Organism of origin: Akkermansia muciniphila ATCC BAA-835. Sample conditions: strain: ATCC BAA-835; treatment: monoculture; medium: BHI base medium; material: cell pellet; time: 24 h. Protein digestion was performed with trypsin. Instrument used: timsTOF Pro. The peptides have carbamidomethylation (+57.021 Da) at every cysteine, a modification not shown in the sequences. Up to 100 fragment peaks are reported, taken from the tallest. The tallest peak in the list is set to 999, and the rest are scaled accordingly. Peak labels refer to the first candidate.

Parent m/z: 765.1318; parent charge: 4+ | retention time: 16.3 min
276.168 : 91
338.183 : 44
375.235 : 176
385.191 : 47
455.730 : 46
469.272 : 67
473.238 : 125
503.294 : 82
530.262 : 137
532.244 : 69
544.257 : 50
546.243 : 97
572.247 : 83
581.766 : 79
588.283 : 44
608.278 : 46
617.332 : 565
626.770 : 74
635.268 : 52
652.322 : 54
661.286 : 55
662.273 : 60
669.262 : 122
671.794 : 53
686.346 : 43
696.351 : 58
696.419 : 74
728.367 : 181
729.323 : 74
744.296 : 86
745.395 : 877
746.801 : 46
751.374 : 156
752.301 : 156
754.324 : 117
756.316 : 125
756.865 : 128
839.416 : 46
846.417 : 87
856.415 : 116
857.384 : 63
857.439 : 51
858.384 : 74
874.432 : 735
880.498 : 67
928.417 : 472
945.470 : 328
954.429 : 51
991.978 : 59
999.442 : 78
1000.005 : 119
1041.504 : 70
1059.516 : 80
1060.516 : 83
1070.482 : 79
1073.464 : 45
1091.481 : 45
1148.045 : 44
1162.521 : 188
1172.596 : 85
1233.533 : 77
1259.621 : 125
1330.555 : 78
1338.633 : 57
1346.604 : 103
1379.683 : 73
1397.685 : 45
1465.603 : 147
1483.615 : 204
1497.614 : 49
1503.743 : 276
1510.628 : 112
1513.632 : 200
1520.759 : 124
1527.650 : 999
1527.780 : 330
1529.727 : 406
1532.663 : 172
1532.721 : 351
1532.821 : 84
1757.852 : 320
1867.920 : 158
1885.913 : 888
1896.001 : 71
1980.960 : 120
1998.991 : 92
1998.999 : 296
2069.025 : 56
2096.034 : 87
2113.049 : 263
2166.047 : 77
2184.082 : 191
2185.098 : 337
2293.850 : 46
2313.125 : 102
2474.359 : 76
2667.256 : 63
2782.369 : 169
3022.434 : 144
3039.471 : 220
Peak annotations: 276.17 (y2), 375.24 (y3), 503.29 (y4), 617.33 (y5), 745.40 (y6), 874.43 (y7), 945.47 (y8), 473.24 (y8(2+)), 1059.52 (y9), 530.26 (y9(2+)), 1172.60 (y10), 686.35 (y12(2+)), 1896.00 (y17), 572.25 (b5), 744.30 (b7), 857.38 (b8), 928.42 (b9), 1091.48 (b10), 546.24 (b10(2+)), 1162.52 (b11), 581.77 (b11(2+)), 1757.85 (b17), 1885.91 (b18), 1999.00 (b19), 1000.01 (b19(2+)), 2113.05 (b20), 2184.08 (b21), 2313.13 (b22), 2782.37 (b26), 728.37 (y6-17), 856.42 (y7-18), 1041.50 (y9-18), 669.26 (b6-18), 1073.46 (b10-18), 608.28 (b12-18(2+)), 1867.92 (b18-18), 2096.03 (b20-17), 2166.05 (b21-18), 1148.05 (b22-18(2+)), 1060.52 (y9+i), 2185.10 (b21+i)
Candidates:
* EFTGHDGLAYAALRPSAQLNAEQNQVTR	99%
Modified residues: none
Molecular formula: C131H205N41O44
Backbone bonds with an ion: 17 of 27
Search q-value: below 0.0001
From protein: Uncharacterized protein (Amuc_2133, B2UPR4)
Position in protein: 272-299
Species: Akkermansia muciniphila
Observed mass: 3056.498 Da
Order not shown by the fragments: E1-H5, D6-G7, A12-S16, T27-R28